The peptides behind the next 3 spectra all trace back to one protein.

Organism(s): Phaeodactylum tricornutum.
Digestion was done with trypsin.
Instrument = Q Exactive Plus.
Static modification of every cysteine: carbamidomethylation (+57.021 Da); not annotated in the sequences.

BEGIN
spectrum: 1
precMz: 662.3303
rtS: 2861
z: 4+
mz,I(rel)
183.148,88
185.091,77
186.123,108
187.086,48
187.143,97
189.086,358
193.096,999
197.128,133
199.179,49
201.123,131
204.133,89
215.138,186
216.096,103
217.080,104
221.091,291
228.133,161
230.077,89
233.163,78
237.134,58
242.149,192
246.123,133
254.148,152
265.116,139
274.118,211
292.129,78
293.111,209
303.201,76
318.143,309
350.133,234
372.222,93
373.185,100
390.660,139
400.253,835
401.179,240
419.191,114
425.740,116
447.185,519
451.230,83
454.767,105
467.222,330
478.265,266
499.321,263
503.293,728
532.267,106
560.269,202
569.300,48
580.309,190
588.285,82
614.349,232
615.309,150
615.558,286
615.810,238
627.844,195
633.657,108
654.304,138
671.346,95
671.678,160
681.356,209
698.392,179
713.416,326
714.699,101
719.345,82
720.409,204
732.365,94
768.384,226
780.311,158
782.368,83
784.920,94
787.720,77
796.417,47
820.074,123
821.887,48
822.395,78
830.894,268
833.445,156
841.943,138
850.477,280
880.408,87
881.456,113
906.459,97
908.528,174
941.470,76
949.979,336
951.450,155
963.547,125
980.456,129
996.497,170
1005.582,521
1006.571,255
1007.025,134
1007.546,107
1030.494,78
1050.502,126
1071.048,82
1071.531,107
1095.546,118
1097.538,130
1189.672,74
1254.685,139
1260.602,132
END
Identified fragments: y3 +GVK (303.201); y4 +P (400.253); y5 +V (499.321); y6 +D (614.349); y7 +V (713.416); y8 +H (850.477); y8^2+ (425.740); y9 +I (963.547); y11 +YQ (1254.685); y11^2+ (627.844); y13^2+ +GK (720.409); y14^2+ +E (784.920); y15^2+ +N (841.943); y16^2+ +E (906.459); y17^2+ +S (949.979); y17^3+ (633.657); y18^3+ +I (671.346); y19^2+ +E (1071.048); y21^3+ +GY (787.720); y22^3+ +P (820.074); y22^4+ (615.309); b2 +TS (189.086); y8-NH3 (833.445); y17-NH3^2+ (941.470); internal VPG (254.148); internal PGY (318.143); internal GYE (350.133); internal PGYE (447.185); internal HVDV (451.230); internal PGYEI (560.269); y22^4+ iso1 (615.558); y22^4+ iso2 (615.810); y18^3+ iso1 (671.678)
Call: TSPGYEISENEGKYQIHVDVPGVK [98%]

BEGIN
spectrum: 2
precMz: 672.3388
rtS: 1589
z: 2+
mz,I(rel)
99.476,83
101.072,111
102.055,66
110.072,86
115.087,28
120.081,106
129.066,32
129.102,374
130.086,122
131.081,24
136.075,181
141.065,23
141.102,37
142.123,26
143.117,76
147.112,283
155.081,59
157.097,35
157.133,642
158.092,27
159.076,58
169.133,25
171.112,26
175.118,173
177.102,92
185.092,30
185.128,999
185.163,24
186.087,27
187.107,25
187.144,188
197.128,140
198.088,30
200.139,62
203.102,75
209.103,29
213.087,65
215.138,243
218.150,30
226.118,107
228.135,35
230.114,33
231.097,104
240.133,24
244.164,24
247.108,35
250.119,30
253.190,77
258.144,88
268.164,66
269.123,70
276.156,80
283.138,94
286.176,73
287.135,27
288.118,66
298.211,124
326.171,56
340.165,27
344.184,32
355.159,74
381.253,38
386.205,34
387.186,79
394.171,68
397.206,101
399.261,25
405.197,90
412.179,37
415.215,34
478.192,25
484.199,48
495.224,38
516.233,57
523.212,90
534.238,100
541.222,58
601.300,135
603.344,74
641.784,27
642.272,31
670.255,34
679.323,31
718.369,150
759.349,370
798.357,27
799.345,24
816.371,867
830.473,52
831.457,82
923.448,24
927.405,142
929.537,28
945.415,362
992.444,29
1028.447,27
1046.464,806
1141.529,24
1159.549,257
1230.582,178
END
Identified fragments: y1 +K (147.112); y2 +E (276.156); y3 +E (405.197); y4 +E (534.238); y6 +PQ (759.349); y7 +G (816.371); y8 +E (945.415); y9 +T (1046.464); y10 +I (1159.549); y11 +A (1230.582); b2 +IA (185.128); b3 +I (298.211); b4 +T (399.261); y1-H2O (129.102); y1-NH3 (130.086); y2-H2O (258.144); y3-H2O (387.186); y4-H2O (516.233); y7-H2O (798.357); y7-NH3 (799.345); y8-H2O (927.405); y9-H2O (1028.447); y10-H2O (1141.529); b4-H2O (381.253); a2 (157.133); internal GP (155.081); internal IT-CO (187.144); internal IT-H2O (197.128); internal TE-CO (203.102); internal TE-H2O (213.087); internal IT (215.138); internal PQ (226.118); internal TE (231.097); internal AIT-H2O (268.164); internal GPQ (283.138); internal AIT (286.176); internal TEG (288.118); internal PQE (355.159); internal EGPQ (412.179); internal AITE (415.215); internal PQEE (484.199); Q immonium (101.072); E immonium (102.055)
Call: IAITEGPQEEEK [99%]

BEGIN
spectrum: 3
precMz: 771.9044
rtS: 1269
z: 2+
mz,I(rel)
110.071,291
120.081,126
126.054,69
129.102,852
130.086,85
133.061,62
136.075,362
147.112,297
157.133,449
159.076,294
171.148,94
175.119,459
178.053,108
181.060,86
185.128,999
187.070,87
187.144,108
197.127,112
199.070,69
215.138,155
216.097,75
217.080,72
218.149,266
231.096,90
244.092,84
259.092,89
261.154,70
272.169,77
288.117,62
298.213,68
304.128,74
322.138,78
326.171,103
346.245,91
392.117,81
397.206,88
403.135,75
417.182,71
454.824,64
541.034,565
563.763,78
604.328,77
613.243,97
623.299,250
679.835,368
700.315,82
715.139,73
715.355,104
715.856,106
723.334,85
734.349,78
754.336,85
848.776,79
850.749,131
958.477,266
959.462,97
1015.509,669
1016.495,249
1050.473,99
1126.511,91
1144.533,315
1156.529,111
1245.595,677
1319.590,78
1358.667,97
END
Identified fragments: y2 +KA (218.149); y3 +K (346.245); y5 +EE (604.328); y8 +PQE (958.477); y9 +G (1015.509); y10 +E (1144.533); y11 +T (1245.595); y11^2+ (623.299); y12 +I (1358.667); y12^2+ (679.835); y13^2+ +A (715.355); b2 +IA (185.128); b3 +I (298.213); y10-H2O^2+ (563.763); a2 (157.133); internal EG-CO (159.076); internal EG (187.070); internal IT-CO (187.144); internal IT-H2O (197.127); internal IT (215.138); internal TE (231.096); internal EE (259.092); internal TEG (288.117); internal PQEEE (613.243); y13^2+ iso1 (715.856)
Call: IAITEGPQEEEKKA [99%]

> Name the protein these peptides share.
SHSP domain-containing protein (PTTT1_LOCUS29852, A0A8J9X3Q3).

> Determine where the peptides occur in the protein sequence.
TSPGYEISENEGKYQIHVDVPGVK (52-75), IAITEGPQEEEK (150-161), IAITEGPQEEEKKA (150-163).

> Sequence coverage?
38/163 residues (23%).